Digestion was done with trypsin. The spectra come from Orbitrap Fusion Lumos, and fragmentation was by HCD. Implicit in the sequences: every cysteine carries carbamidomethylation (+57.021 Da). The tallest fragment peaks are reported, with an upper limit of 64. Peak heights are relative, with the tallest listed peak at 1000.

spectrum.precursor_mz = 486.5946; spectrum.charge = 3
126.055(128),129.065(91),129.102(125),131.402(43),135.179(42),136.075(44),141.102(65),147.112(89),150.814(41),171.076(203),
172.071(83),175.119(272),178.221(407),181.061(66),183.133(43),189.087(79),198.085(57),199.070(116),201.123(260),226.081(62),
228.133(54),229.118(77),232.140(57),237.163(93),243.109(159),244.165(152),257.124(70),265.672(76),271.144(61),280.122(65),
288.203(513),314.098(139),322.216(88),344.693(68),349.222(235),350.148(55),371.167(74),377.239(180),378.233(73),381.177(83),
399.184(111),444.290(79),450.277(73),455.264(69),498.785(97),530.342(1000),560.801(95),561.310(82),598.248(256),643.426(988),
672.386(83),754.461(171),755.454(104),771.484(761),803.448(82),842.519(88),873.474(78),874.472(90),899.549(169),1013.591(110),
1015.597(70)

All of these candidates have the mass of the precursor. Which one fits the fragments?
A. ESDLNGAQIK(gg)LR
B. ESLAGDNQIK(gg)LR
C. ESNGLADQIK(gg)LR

Chosen: A (ESDLNGAQIK(gg)LR).

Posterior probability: 0.99
Fragment assignments:
129.07 internal GA
172.07 internal NG
175.12 y1
189.09 a2
199.07 b2-H2O
201.12 internal DL-CO
228.13 internal LN
229.12 internal DL
243.11 internal NGA
257.12 internal GAQ
265.67 y3^2
288.20 y2
314.10 b3-H2O
322.22 y4^2
371.17 internal NGAQ
450.28 y7^2
498.79 y8-NH3^2
530.34 y3
598.25 b6-H2O
643.43 y4
754.46 y5-NH3
771.48 y5
842.52 y6
899.55 y7
1013.59 y8